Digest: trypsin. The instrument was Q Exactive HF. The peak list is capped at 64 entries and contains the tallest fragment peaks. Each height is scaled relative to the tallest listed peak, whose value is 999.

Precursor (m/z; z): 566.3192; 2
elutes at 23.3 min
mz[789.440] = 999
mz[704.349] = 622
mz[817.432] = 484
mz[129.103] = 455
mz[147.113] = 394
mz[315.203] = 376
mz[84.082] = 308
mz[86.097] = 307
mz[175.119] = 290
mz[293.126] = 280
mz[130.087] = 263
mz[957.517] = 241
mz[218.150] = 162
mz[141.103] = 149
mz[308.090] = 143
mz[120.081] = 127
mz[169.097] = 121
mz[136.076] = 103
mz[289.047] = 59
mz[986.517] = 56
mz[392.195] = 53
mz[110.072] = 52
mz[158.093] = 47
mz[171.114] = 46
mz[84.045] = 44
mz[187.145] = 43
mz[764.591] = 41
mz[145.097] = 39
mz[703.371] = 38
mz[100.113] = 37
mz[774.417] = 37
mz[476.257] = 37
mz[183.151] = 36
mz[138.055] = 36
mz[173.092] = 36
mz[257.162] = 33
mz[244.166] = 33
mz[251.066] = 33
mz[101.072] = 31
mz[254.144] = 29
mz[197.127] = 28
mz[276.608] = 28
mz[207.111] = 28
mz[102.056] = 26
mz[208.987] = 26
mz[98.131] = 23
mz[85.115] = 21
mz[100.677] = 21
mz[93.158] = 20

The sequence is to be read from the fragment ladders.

At charge 2+, a precursor m/z of 566.3192 gives a neutral mass of 1130.624 Da.

From a start of water plus a proton (19.018), the y ions read from the C-terminal end:
y1 147.113: +128.095 = K
y2 218.150: +71.037 = A
y3 315.203: +97.053 = P
From the end of the y ladder to the whole peptide (MH+): 816.43 = an open gap

We read the b series from the N-terminus, starting from a proton (1.007):
b2 173.092: +172.085 = a gap that fits A + T (order open)
b4 476.257: +303.165 = a gap that fits F + R (order open)
b6 704.349: +228.092 = a gap that fits D + L/I, or E + V, or M + P, or N + N (order open)
b7 817.432: +113.083 = L/I
From the last b ion to the whole peptide (MH+ - H2O): 296.19 = an open gap

Partial sequence: [172.085][303.165][228.092]LPAK. Mass does not tell L from I, so L stands for either.

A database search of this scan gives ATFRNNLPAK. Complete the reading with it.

AT weighs 172.085, for the gap of 172.085.
FR weighs 303.170, for the gap of 303.165.
NN weighs 228.086, for the gap of 228.092.
The peptide's calculated mass is 1130.620 Da.

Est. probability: 0.99
Identified fragments:
84.082  immonium K-NH3
86.097  immonium L/I
120.081  immonium F
129.103  y1-H2O+
130.087  y1-NH3+
141.103  internal PA-CO
145.097  a2+
147.113  y1+
169.097  internal PA
173.092  b2+
218.150  y2+
315.203  y3+
476.257  b4+
704.349  b6+
789.440  a7+
817.432  b7+